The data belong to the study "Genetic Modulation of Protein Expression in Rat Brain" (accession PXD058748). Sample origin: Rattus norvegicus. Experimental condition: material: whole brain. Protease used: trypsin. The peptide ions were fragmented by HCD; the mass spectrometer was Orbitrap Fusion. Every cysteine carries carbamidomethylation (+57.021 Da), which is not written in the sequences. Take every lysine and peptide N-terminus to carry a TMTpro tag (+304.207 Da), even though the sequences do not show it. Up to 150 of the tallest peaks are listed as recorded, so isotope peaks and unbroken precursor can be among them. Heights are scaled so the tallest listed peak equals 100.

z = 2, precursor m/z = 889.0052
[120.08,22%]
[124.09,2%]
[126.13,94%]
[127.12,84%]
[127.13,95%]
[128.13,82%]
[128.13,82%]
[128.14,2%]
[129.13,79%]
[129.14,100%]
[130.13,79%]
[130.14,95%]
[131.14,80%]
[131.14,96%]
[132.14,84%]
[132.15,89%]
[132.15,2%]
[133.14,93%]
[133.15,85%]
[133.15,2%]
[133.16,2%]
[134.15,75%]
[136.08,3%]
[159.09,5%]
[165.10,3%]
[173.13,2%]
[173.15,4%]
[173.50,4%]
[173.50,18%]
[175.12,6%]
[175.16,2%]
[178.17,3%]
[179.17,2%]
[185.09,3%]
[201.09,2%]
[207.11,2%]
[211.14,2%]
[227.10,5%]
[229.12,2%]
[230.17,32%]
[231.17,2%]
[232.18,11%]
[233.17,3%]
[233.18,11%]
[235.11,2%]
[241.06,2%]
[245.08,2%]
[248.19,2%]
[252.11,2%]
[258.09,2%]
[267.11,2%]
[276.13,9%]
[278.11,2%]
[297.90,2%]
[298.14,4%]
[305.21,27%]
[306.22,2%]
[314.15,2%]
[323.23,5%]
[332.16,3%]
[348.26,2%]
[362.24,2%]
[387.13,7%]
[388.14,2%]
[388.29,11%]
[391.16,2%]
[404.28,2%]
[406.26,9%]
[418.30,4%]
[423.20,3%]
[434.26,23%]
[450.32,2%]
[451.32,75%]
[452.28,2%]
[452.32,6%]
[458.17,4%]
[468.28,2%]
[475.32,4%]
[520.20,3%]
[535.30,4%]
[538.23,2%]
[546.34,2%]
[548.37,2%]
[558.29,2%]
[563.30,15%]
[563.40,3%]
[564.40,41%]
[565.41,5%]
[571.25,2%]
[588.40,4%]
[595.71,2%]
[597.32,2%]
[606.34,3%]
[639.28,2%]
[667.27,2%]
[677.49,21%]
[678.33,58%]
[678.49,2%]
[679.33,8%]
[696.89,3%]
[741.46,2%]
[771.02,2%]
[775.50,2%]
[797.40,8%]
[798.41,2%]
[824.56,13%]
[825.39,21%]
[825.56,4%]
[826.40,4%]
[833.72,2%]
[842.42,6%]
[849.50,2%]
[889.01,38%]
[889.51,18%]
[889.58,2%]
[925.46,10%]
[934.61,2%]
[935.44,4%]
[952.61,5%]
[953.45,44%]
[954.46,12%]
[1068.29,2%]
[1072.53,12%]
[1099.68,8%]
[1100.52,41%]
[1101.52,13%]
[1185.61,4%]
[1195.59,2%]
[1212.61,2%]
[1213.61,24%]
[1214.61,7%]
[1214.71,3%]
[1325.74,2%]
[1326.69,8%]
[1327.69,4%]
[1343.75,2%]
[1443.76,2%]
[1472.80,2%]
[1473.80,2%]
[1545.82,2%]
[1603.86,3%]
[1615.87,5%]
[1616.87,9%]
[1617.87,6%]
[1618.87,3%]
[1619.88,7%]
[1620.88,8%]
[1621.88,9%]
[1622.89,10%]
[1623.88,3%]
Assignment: EEDFQFILK [almost certain]
Modifications: only the fixed ones | Molecular formula: C71[13C]14H131N13[15N]4O23 | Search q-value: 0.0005 | Neutral mass: 1775.996 Da | Order not fixed by the main ion series: none
Peak labels: {"120.08": "Imm-F", "126.13": "reporter ion", "127.12": "reporter ion", "127.13": "reporter ion", "128.13": "reporter ion", "128.13": "reporter ion", "128.14": "reporter ion", "129.13": "reporter ion", "129.14": "reporter ion", "130.13": "reporter ion", "130.14": "reporter ion", "131.14": "reporter ion", "131.14": "reporter ion", "132.14": "reporter ion", "132.15": "reporter ion", "132.15": "reporter ion", "133.14": "reporter ion", "133.15": "reporter ion", "133.15": "reporter ion", "133.16": "reporter ion", "134.15": "reporter ion", "245.08": "internal ED", "276.13": "internal FQ", "305.21": "intact tag", "306.22": "intact tag 13C", "391.16": "internal DFQ", "406.26": "a(1)", "423.20": "internal FQF", "434.26": "b(1)", "451.32": "y(1)", "452.32": "y(1) 13C", "520.20": "internal EDFQ", "535.30": "a(2)", "538.23": "internal DFQF", "563.30": "b(2)", "564.40": "y(2)", "565.41": "y(2) 13C", "677.49": "y(3)", "678.33": "b(3)", "678.49": "y(3) 13C", "679.33": "b(3) 13C", "797.40": "a(4)", "798.41": "a(4) 13C", "824.56": "y(4)", "825.39": "b(4)", "825.56": "y(4) 13C", "826.40": "b(4) 13C", "889.01": "precursor^2", "889.51": "precursor^2 13C", "925.46": "a(5)", "935.44": "b(5)-H2O", "952.61": "y(5)", "953.45": "b(5)", "954.46": "b(5) 13C", "1072.53": "a(6)", "1099.68": "y(6)", "1100.52": "b(6)", "1101.52": "b(6) 13C", "1185.61": "a(7)", "1195.59": "b(7)-H2O", "1213.61": "b(7)", "1214.61": "b(7) 13C", "1214.71": "y(7)", "1325.74": "y(8)-H2O", "1326.69": "b(8)", "1327.69": "b(8) 13C", "1343.75": "y(8)"}